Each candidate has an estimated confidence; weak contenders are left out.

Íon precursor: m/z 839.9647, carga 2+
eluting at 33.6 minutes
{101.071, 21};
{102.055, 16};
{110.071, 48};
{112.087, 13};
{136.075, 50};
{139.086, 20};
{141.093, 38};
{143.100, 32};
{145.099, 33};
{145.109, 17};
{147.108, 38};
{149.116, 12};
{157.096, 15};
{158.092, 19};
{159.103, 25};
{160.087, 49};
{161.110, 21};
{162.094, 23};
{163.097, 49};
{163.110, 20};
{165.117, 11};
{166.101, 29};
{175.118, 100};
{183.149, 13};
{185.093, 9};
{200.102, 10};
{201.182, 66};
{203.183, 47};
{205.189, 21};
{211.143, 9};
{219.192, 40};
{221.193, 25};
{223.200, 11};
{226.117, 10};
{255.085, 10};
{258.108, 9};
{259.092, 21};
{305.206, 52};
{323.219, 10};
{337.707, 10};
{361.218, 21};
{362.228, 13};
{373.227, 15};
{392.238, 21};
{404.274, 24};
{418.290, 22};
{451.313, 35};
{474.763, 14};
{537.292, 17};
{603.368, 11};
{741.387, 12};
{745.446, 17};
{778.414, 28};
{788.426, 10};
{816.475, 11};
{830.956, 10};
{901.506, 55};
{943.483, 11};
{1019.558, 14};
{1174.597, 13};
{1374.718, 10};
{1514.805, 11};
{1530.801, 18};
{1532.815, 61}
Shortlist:
1) (itraq8)-SLGTDIGAVAQ(deam)SVR	95%
Chemical formula: C64[13C]7H123N20[15N]O25
Monoisotopic mass: 1677.9204 Da
Matched intensity: 20%
Bond coverage: 7 of 13
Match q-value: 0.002
From protein: Allophycocyanin alpha chain (apcA, B0JRU9)
Location: 118-131
Interpreted peaks: 175.118 = y1, 361.218 = y3, 788.426 = y8, 901.506 = y9, 1174.597 = y12, 392.238 = b1, 778.414 = b5, 1019.558 = b8, 158.092 = y1-NH3, 830.956 = p-H2O^2, 112.087 = Imm-R-NH3

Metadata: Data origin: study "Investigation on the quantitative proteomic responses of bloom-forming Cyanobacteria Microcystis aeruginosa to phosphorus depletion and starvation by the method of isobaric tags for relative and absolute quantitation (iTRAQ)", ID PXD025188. The sample derives from Microcystis aeruginosa. Proteins were subjected to digestion with trypsin. Fragmentation: HCD; instrument: Q Exactive HF.